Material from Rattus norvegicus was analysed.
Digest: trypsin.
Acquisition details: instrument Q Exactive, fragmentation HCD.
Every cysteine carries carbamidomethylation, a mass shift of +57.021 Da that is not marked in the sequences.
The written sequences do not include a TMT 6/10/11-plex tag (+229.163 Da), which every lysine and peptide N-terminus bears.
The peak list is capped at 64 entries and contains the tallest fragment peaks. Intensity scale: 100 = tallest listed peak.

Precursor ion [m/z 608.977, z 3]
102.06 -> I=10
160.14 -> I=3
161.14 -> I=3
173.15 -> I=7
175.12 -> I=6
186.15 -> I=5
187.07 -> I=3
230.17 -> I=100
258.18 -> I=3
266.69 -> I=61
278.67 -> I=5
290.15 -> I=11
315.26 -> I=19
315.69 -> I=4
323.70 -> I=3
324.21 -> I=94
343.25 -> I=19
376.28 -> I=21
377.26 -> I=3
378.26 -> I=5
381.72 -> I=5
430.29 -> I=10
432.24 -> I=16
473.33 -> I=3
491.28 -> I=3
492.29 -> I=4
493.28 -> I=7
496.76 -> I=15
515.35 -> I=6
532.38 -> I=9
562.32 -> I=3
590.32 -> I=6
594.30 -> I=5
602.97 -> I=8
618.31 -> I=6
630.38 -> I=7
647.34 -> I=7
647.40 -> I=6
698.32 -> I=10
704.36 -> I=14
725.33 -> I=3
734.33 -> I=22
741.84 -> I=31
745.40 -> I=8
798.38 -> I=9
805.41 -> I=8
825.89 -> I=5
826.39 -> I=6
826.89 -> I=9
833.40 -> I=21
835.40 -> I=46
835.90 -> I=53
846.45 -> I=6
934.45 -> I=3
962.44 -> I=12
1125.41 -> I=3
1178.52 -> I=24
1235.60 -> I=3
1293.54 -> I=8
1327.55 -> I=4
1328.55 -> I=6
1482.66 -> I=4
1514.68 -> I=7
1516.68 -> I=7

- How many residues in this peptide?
  12 residues.

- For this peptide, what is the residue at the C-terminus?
  Lysine (K)

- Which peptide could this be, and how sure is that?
  ISCGGEETDDRK
How sure: almost certain

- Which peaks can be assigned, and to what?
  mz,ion
376.28,y1
532.38,y2
266.69,y2^2
647.40,y3
324.21,y3^2
381.72,y4^2
432.24,y5^2
496.76,y6^2
1235.60,y9
618.31,y9^2
698.32,y10^2
1482.66,y11
741.84,y11^2
343.25,b1
430.29,b2
590.32,b3
647.34,b4
704.36,b5
833.40,b6
962.44,b7
1178.52,b9
1293.54,b10
725.33,b11^2
515.35,y2-17
258.18,y2-17^2
630.38,y3-17
315.69,y3-17^2
745.40,y4-17
846.45,y5-17
315.26,a1
562.32,a3
805.41,a6
934.45,a7
602.97,precursor-18^3
187.07,internal GE
102.06,imm(E)
230.17,intact tag

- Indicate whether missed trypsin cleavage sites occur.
  No cut occurred after R11, so the count is 1.

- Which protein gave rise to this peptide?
  XPC complex subunit, DNA damage recognition and repair factor (Xpc, D4A3D8), residues 594 to 605.